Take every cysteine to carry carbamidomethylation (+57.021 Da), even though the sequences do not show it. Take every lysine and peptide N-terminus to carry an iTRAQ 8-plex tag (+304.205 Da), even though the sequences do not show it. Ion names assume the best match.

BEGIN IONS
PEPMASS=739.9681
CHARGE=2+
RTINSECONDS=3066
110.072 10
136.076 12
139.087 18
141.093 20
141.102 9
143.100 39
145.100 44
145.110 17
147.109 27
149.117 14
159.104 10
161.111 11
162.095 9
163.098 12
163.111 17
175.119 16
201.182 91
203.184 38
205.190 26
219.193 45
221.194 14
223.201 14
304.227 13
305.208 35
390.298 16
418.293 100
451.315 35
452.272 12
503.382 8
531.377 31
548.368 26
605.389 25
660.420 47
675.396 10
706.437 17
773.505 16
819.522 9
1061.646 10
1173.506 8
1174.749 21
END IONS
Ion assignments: 451.315 [y1], 548.368 [y2], 605.389 [y3], 706.437 [y4], 819.522 [y5], 1061.646 [y7], 418.293 [b1], 531.377 [b2], 660.420 [b3], 773.505 [b4], 390.298 [a1], 503.382 [a2]
Proposed peptides:
1. LLELTGPK (prob. 0.99)
PTMs: only the fixed ones
Formula: C54[13C]14H119N15[15N]2O18
Monoisotopic mass: 1477.9329 Da
Mass error: -7.6 ppm
Intensity explained: 36%
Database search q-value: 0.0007
From protein: Alpha-1B-glycoprotein (A1BG, P04217)
Location: 107-114
Neutral mass: 1477.922 Da
Stretches of unproven order: none

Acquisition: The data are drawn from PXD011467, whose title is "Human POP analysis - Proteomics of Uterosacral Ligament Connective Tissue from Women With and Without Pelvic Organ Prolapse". Sampled organism(s): Homo sapiens. Recorded for this sample: material: uterosacral ligament connective tissue. Digestion was done with trypsin. The mass spectrometer was Q Exactive.